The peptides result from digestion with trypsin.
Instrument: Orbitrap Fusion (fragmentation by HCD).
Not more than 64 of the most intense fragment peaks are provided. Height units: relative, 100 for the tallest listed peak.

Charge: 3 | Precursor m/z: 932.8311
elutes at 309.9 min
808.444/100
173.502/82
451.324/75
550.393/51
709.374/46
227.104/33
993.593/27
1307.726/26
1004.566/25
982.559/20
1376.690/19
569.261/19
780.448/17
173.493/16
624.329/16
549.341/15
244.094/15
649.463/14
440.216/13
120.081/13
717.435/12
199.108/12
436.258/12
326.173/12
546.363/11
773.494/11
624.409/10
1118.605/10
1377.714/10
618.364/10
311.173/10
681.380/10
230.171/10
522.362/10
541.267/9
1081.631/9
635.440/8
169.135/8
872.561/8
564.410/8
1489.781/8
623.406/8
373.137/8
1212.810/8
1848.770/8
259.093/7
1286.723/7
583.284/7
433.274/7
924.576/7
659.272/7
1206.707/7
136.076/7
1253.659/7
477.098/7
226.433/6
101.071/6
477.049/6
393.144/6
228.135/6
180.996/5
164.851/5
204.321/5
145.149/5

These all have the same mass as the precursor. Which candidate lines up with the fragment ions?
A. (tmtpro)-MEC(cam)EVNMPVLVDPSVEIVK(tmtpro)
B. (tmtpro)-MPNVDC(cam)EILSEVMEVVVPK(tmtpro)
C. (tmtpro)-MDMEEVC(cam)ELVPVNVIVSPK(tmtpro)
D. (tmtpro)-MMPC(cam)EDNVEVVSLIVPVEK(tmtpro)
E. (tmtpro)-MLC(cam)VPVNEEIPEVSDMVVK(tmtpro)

E - (tmtpro)-MLC(cam)VPVNEEIPEVSDMVVK(tmtpro). A count of matched b and y ions gives 3 for A, 3 for B, 2 for C, 2 for D and 14 for E.

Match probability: 99%
Fragment annotation:
internal PE-CO 199.11
internal PE 227.10
internal NE 244.09
internal EE 259.09
internal PVN 311.17
internal PEV 326.17
internal NEE 373.14
b1 436.26
internal PVNE 440.22
y1 451.32
b2 549.34
y2 550.39
internal PVNEE 569.26
y3 649.46
internal PEVSDM 659.27
a3 681.38
b3 709.37
a4 780.45
b4 808.44
y6 982.56
b6 1004.57
y7 1081.63
b7 1118.61
y9 1307.73
b9 1376.69
b10 1489.78